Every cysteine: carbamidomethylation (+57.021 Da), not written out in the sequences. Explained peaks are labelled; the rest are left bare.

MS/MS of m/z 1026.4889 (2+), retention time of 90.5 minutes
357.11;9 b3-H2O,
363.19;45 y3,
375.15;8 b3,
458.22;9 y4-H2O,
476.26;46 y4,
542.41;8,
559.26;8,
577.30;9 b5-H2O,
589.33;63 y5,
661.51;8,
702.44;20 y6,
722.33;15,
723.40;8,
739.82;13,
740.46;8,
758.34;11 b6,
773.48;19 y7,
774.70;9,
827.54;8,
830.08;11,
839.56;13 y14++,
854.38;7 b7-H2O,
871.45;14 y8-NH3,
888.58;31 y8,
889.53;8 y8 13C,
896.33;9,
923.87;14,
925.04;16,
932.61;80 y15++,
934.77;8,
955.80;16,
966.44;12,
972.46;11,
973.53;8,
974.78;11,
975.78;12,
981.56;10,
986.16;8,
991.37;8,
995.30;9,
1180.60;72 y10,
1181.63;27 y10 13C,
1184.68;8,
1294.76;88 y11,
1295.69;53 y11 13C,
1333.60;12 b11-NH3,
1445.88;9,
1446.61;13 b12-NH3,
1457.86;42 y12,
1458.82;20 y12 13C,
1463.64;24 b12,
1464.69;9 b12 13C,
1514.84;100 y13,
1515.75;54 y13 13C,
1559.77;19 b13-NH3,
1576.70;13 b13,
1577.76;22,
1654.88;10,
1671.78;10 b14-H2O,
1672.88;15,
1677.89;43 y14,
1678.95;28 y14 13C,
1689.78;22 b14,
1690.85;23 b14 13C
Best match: STWYGYNYEDAIIISEK
Probability correct: 99%
PTMs: none
Formula: C95H134N20O31
Share of listed intensity explained: 77%
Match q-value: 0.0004
Organism: Mesomycoplasma hyopneumoniae
Order not fixed by the main ion series: S1-T2, Y8-E9, S15-K17

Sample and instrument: Species in the dataset: Mesomycoplasma hyopneumoniae 232 and Mycoplasma feriruminatoris. The sample: strain: 232; material: cells; medium: Hayflick medium without glucose with 0.5% sodium pyruvate; time: 48 h growth. The digesting enzyme was trypsin. Measured on LTQ Orbitrap Velos (CID). Fragment tolerance: 0.5 m/z.